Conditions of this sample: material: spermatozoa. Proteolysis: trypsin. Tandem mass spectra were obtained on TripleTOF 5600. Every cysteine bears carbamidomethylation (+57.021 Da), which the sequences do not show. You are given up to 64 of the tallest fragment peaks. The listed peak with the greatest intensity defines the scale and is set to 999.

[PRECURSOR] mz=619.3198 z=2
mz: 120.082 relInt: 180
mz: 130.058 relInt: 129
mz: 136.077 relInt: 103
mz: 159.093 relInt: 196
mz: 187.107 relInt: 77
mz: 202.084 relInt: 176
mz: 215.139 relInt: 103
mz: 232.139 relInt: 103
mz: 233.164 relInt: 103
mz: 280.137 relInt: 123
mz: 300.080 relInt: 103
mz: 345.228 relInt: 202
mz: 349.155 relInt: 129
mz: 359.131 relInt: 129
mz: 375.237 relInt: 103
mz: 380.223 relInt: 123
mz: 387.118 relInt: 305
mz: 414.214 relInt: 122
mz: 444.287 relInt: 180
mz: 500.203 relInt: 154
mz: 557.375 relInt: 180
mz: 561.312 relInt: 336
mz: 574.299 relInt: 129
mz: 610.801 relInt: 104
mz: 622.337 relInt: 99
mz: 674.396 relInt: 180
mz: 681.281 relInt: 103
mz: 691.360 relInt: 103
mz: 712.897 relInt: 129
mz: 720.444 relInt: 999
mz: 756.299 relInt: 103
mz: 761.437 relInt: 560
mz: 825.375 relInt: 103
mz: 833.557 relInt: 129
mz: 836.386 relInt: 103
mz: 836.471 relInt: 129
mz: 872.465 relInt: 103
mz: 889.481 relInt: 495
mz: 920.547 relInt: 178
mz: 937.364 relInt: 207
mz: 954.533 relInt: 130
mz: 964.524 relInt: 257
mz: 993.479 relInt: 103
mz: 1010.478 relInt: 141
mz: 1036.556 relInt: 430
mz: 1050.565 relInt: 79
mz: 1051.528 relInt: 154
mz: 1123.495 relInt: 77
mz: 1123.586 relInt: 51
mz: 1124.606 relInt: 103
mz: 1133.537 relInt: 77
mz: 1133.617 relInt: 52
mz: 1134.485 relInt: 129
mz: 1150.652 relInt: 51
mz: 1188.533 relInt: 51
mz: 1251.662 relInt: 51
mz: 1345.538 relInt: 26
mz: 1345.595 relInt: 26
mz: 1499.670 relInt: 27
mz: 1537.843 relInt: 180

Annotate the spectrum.
375.237 = y3 +LSR; 561.312 = y4 +W; 674.396 = y5 +L; 761.437 = y6 +S; 889.481 = y7 +Q; 1036.556 = y8 +F; 1123.586 = y9 +S; 202.084 = b2 +NS; 349.155 = b3 +F; 872.465 = y7-NH3; 610.801 = prec-NH3++; 120.082 = imm F; 159.093 = imm W

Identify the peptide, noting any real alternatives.
- NSFQSLWLSR (99%)

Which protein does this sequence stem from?
Actin-like protein 7B (A0A4X1SP70), residues 385 to 394 (not unique: other genes encoding it, 1).

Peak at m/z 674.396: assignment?
Ion: y5. m/z: 674.396. Corresponds to the last 5 residues (LWLSR), charge 1+.

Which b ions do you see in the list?
b2 and b3.